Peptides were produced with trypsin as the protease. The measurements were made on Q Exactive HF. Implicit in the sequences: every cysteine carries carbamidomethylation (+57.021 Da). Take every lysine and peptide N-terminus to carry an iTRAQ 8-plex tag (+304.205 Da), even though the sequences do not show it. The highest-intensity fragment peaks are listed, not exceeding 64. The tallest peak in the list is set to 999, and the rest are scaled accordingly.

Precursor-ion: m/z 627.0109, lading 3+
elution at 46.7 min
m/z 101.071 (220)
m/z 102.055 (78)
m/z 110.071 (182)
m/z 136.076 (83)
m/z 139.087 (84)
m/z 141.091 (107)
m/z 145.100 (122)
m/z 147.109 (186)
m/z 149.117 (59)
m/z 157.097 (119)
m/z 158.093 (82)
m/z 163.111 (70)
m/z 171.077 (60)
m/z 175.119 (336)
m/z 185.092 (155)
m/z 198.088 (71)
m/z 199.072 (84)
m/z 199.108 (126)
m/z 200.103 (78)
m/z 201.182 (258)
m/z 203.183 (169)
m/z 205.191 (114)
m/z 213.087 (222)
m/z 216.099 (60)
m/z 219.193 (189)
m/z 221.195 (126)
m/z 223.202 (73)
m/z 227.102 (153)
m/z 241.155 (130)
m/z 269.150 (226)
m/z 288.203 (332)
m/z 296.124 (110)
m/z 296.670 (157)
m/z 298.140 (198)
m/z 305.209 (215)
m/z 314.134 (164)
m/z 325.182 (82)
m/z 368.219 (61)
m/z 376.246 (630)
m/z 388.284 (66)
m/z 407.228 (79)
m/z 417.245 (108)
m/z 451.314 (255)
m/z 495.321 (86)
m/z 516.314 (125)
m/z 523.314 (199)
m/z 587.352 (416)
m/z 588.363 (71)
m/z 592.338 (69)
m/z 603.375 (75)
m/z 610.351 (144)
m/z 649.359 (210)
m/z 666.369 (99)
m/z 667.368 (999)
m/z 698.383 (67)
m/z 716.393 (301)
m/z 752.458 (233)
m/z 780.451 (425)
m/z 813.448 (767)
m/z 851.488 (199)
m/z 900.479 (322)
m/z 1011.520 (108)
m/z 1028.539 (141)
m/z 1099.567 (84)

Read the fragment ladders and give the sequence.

In neutral form, the 3+ precursor at m/z 627.0109 has a mass of 1878.011 Da.

y ions read from the C-terminal end; the starting point is water plus a proton (19.018):
y1 175.119: +156.101 = R
y2 288.203: +113.084 = L/I
y3 417.245: +129.042 = E
y4 516.314: +99.069 = V
y5 587.352: +71.038 = A
y6 716.393: +129.041 = E
y7 813.448: +97.055 = P
y8 900.479: +87.031 = S
y9 1028.539: +128.060 = Q
y10 1099.567: +71.028 = A
Whole peptide (MH+) minus the last y ion: 779.45 = an unassigned stretch

The b series is read from the N-terminus and starts from a proton (1.007):
b1 376.246: +375.239 = A with the terminal +304.21
b2 523.314: +147.068 = F
b3 610.351: +87.037 = S
b4 667.368: +57.017 = G
b5 780.451: +113.083 = L/I
b6 851.488: +71.037 = A

The sequence assigned to this spectrum is AFSGLAQSPEAVELR, and its computed mass is 1878.015 Da. The masses do not tell L from I, so that choice is not read from the ladders.

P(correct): 99%
Peak labels:
y1	175.119
y2	288.203
y3	417.245
y4	516.314
y5	587.352
y6	716.393
y7	813.448
y7++	407.228
y8	900.479
y9	1028.539
y10	1099.567
b1	376.246
b2	523.314
b3	610.351
b4	667.368
b5	780.451
b6	851.488
y1-NH3	158.093
y6-H2O	698.383
y9-NH3	1011.520
b3-H2O	592.338
b4-H2O	649.359
a2	495.321
a5	752.458
int SP-CO	157.097
int SP	185.092
int QS-H2O	198.088
int PE-CO	199.108
int AQ	200.103
int QS	216.099
int PE	227.102
int SPE-H2O	296.124
int PEA	298.140
int SPE	314.134
immonium Q	101.071
immonium E	102.055